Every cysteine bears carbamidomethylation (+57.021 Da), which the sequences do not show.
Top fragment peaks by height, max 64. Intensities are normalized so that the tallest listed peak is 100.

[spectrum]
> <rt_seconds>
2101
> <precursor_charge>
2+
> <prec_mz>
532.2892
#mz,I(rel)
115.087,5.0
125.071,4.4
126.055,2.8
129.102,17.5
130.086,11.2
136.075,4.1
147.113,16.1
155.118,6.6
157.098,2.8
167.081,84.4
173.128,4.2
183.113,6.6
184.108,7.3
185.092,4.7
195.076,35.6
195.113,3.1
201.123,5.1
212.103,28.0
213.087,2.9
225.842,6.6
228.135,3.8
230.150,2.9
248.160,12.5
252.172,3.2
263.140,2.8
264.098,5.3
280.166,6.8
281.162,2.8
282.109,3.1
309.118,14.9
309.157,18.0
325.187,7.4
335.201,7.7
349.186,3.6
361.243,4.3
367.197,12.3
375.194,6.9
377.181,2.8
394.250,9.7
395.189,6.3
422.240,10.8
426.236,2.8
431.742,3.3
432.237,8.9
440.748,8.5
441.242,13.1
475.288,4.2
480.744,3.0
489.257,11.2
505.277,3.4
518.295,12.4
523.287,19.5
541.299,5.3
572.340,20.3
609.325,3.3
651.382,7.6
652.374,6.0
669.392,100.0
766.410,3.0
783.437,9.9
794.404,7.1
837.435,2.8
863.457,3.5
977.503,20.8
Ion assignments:
* 147.113 = y1 +K
* 248.160 = y2 +T
* 361.243 = y3 +L
* 475.288 = y4 +N
* 572.340 = y5 +P
* 669.392 = y6 +P
* 335.201 = y6²⁺
* 766.410 = y7 +N(-nh3)
* 863.457 = y8 +P
* 432.237 = y8²⁺
* 201.123 = b2 +LS
* 395.189 = b4 +PN(-nh3)
* 129.102 = y1-H2O
* 130.086 = y1-NH3
* 230.150 = y2-H2O
* 651.382 = y6-H2O
* 652.374 = y6-NH3
* 375.194 = y7-NH3²⁺
* 183.113 = b2-H2O
* 280.166 = b3-H2O
* 377.181 = b4-H2O
* 173.128 = a2
* 367.197 = a4
* 523.287 = precursor-H2O²⁺
* 264.098 = int SPN(-nh3)-H2O
* 282.109 = int SPN(-nh3)
* 309.157 = int PPN
* 325.187 = int PNL
* 422.240 = int PPNL
* 426.236 = int PNLT
Possible peptides:
1. LSPN(-nh3)PPNLTK (uncertain, 60%)
Measured neutral mass: 1062.564 Da

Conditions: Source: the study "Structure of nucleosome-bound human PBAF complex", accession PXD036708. Species of origin: Homo sapiens. The sample: strain: Expi293F; material: purified recombinant PBAF complex bound to acetylated nucleosome; treatment: DSS cross-linking with ADP-BeF3. Digested with trypsin. Data were collected with HCD fragmentation on Q Exactive.